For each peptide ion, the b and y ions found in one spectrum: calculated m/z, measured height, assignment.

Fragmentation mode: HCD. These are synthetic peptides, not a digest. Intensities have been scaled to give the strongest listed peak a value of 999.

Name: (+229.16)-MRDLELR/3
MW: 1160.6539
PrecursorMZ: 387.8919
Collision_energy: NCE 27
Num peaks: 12
175.12 490 y1
259.16 180 b2++
288.20 979 y2
316.67 629 b3++
361.21 100 b1
373.22 160 b4++
401.23 60 y6++
417.25 569 y3
437.74 999 b5++
494.28 220 b6++
530.33 370 y4
645.36 150 y5

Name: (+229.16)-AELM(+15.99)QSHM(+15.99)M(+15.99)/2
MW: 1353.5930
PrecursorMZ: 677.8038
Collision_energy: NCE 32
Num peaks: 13
166.05 120 y1
301.21 120 b1
313.09 599 y2
430.25 280 b2
450.15 270 y3
521.76 999 b7++
537.18 130 y4
543.33 280 b3
595.28 480 b8++
690.37 370 b4
818.43 450 b5
905.46 749 b6
1042.52 240 b7

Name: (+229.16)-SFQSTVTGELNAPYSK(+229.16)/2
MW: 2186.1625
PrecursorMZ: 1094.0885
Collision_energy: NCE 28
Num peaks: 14
376.28 200 y1
592.33 200 b3
679.36 200 b4
723.42 999 y4
794.46 200 y5
879.48 400 b6
908.50 200 y6
980.53 200 b7
1021.59 200 y7
1166.59 200 b9
1207.65 200 y9
1279.67 200 b10
1308.70 400 y10
1464.75 400 b12